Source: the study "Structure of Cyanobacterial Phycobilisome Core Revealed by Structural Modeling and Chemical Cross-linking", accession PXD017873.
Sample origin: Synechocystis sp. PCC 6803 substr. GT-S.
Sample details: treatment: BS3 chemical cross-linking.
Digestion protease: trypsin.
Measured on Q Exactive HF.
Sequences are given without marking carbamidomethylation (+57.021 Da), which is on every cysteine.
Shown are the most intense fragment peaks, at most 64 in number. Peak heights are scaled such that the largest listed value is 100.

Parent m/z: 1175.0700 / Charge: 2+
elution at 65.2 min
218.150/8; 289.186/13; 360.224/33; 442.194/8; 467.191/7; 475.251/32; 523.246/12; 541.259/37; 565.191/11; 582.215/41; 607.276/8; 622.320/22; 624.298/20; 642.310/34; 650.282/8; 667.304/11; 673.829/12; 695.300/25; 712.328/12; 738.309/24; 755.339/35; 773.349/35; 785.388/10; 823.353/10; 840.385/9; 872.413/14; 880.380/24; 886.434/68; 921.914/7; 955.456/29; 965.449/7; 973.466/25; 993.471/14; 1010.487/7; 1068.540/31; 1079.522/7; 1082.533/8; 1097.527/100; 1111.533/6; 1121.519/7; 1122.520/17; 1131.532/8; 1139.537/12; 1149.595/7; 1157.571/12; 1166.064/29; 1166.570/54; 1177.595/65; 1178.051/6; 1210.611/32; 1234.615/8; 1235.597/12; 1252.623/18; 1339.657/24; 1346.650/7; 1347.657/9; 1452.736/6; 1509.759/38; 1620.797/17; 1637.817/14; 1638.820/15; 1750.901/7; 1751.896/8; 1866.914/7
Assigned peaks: 218.15 y2, 289.19 y3, 360.22 y4, 467.19 b5-NH3, 475.25 y5, 582.22 b6-NH3, 622.32 y6, 695.30 b7-NH3, 712.33 b7, 738.31 int PQSYFN[+0.9840], 785.39 y7, 823.35 b8-NH3, 840.39 b8, 872.41 y8, 880.38 b9-NH3, 993.47 b10-NH3, 1010.49 b10, 1079.52 y10-H2O, 1082.53 y20²⁺, 1097.53 y10, 1111.53 a11, 1121.52 b11-H2O, 1139.54 b11, 1166.06 parent-H2O²⁺, 1166.57 parent-H2O²⁺ 13C, 1210.61 y11, 1234.62 b12-H2O, 1235.60 b12-NH3, 1252.62 b12, 1339.66 y12, 1452.74 y13, 1509.76 y14, 1620.80 y15-NH3, 1637.82 y15, 1638.82 y15 13C, 1750.90 y16, 1751.90 y16 13C
Suggested sequence: QGPSNDIQGLELPQSYFN[+0.9840]AAAK [confident]
Modifications: deamidation on N18 | Theoretical neutral mass: 2348.1285 Da | Share of listed intensity explained: 58% | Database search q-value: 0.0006 | Protein: Phycobiliprotein ApcE (apcE, Q55544) | Position in protein: 242-263 | Organism: Synechocystis sp. | Measured neutral mass: 2348.125 Da | Order taken from the database: Q1-G2, P3-D6, P13-Q14, A21-K22